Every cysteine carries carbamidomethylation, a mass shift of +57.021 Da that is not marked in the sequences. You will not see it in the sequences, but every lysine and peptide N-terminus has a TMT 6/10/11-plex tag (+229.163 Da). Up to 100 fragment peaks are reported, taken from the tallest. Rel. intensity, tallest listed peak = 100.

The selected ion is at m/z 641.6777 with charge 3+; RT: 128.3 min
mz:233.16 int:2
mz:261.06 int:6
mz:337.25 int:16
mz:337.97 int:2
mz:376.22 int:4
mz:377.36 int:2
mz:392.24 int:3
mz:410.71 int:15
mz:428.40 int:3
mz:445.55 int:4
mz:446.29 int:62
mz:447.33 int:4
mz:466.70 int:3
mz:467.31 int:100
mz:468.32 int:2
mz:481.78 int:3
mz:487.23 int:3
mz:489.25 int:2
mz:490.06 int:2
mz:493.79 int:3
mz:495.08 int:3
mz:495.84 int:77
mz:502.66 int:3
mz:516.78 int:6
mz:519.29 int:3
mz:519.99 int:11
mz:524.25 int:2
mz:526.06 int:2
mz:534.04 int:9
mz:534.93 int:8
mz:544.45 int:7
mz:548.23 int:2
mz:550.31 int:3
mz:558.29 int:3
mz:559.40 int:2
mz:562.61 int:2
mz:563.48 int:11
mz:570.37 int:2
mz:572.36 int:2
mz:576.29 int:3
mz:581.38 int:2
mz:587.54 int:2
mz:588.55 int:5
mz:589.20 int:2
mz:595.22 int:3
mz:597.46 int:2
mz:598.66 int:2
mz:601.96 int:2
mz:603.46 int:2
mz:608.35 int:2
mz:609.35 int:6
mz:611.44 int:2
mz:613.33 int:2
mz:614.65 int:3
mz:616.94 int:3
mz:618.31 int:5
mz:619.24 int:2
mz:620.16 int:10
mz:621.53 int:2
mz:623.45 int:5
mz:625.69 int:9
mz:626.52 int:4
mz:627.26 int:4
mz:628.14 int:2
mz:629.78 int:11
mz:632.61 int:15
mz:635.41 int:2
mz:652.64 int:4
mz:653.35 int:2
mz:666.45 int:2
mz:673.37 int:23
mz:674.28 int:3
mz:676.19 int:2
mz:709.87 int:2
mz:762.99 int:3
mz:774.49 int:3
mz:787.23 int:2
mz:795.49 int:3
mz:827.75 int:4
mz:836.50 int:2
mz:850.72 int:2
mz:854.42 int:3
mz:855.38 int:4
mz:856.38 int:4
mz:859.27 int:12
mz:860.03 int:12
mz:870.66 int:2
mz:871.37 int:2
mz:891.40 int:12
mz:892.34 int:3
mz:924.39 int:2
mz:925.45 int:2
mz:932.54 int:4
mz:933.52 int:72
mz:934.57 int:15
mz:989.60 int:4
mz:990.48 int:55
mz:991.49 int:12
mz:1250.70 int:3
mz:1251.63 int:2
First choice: YSDPQAVPYPEAK - confident
Modified residues: only the fixed ones | Elemental formula: C83[13C]8H137N17[15N]2O26 | Monoisotopic mass: 1922.0191 Da | Precursor mass error: -4.1 ppm | Intensity explained: 63% | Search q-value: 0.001 | From protein: Heat shock protein 105 kDa (Hsph1, Q66HA8) | Precursor neutral mass: 1922.011 Da | Specificity: one end was not made by the enzyme
Peak labels: y1 (376.22), y3 (576.29), y4 (673.37), y4^2+ (337.25), y5 (836.50), y6 (933.52), y6^2+ (467.31), y7^2+ (516.78), b3 (595.22), b5^2+ (410.71), b6 (891.40), b6^2+ (446.29), b7 (990.48), b7^2+ (495.84), b9 (1250.70), b9^2+ (625.69), y3-H2O (558.29), b6 13C (892.34), y6 13C (934.57), b7 13C (991.49), b9 13C (1251.63)

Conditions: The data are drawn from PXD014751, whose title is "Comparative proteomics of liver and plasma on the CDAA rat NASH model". Species: Rattus norvegicus. Protease used: trypsin. Mass spectrometer: Orbitrap Fusion Lumos. Fragmentation method: CID. Fragment masses are of low resolution, good to about 0.5 m/z.